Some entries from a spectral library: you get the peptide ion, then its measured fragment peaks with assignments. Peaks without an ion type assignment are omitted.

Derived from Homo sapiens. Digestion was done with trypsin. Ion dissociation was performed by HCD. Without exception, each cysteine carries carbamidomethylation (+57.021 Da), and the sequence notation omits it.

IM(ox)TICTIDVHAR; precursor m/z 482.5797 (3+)
• 110.072 / 31.8 (imm H)
• 133.043 / 40.4 (imm C(cam))
• 158.093 / 14.3 (y1-NH3)
• 175.120 / 100.0 (y1)
• 192.111 / 14.6 (y3 2+)
• 197.129 / 23.4 (b2-CH4SO)
• 241.645 / 14.0 (y4 2+)
• 246.156 / 29.5 (y2)
• 261.127 / 23.1 (b2)
• 344.165 / 12.5 (b3-H2O)
• 352.161 / 10.7 (int DVH)
• 362.176 / 20.5 (b3)
• 366.187 / 13.2 (y3-NH3)
• 383.215 / 41.1 (y3)
• 597.311 / 94.1 (y5)
• 710.393 / 40.5 (y6)
• 811.444 / 38.8 (y7)
• 971.475 / 57.1 (y8)
Reliability: 0.99

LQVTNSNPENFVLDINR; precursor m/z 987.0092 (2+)
• 175.119 / 13.8 (y1)
• 225.123 / 10.9 (b2-NH3)
• 242.150 / 91.5 (b2)
• 402.246 / 48.6 (y3)
• 517.272 / 27.8 (y4)
• 630.356 / 10.0 (y5)
• 729.424 / 12.5 (y6)
• 876.497 / 18.4 (y7)
• 1216.632 / 100.0 (y10)
Reliability: 0.99

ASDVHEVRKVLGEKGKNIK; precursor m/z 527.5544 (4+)
• 102.055 / 11.7 (imm E)
• 110.071 / 34.6 (imm H)
• 129.102 / 100.0 (y1-H2O)
• 130.086 / 20.7 (y1-NH3)
• 131.081 / 30.2 (a2)
• 141.066 / 8.4 (b2-H2O)
• 147.112 / 28.6 (y1)
• 159.076 / 23.7 (b2)
• 256.092 / 14.7 (b3-H2O)
• 260.196 / 15.2 (y2)
• 274.102 / 13.4 (b3)
• 344.230 / 7.5 (y6 2+)
• 490.317 / 12.7 (y13 3+)
• 509.797 / 20.4 (y18 4+)
• 510.046 / 26.1 (y18 4+ M+1)
• 523.050 / 10.9 (precursor-H2O 4+)
• 523.304 / 14.8 (precursor-NH3 4+)
• 533.327 / 8.1 (y14 3+)
• 559.358 / 17.8 (y5)
• 579.015 / 62.3 (y15 3+)
• 612.038 / 24.6 (y16 3+)
• 650.380 / 40.0 (y17 3+)
• 679.392 / 37.0 (y18 3+)
• 799.499 / 11.5 (y14 2+)
Reliability: 0.99

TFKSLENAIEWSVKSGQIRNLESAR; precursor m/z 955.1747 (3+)
• 120.081 / 9.1 (imm F)
• 175.118 / 10.4 (y1)
• 201.123 / 4.5 (int SL)
• 221.128 / 52.7 (a2)
• 249.122 / 14.4 (b2)
• 276.168 / 5.0 (int FK)
• 333.187 / 13.4 (y3)
• 377.217 / 11.1 (b3)
• 446.240 / 4.3 (b8 2+)
• 464.251 / 28.0 (b4)
• 559.321 / 9.9 (b5-H2O)
• 577.336 / 17.1 (b5)
• 615.836 / 7.0 (y11 2+)
• 679.875 / 4.9 (y12 2+)
• 706.373 / 17.5 (b6)
• 772.928 / 16.6 (y14 2+)
• 773.433 / 19.6 (y14 2+ M+1)
• 820.410 / 4.4 (b7)
• 865.960 / 21.5 (y15 2+)
• 872.467 / 82.8 (y23 3+)
• 891.451 / 5.3 (b8)
• 921.487 / 19.3 (y16-H2O 2+)
• 930.488 / 38.9 (y16 2+)
• 949.162 / 15.8 (precursor-H2O 3+)
• 949.507 / 51.1 (precursor-NH3 3+)
• 987.030 / 45.8 (y17 2+)
• 987.531 / 61.1 (b9-NH3)
• 1022.549 / 27.2 (y18 2+)
• 1079.577 / 47.3 (y19 2+)
• 1135.577 / 9.4 (y20-NH3 2+)
• 1144.091 / 69.0 (y20 2+)
• 1200.639 / 48.6 (y21 2+)
• 1235.140 / 12.0 (y22-H2O 2+)
• 1244.162 / 100.0 (y22 2+)
• 1299.679 / 5.5 (y23-NH3 2+)
• 1308.195 / 23.7 (y23 2+)
• 1308.692 / 45.7 (y23 2+ M+1)
Reliability: 0.99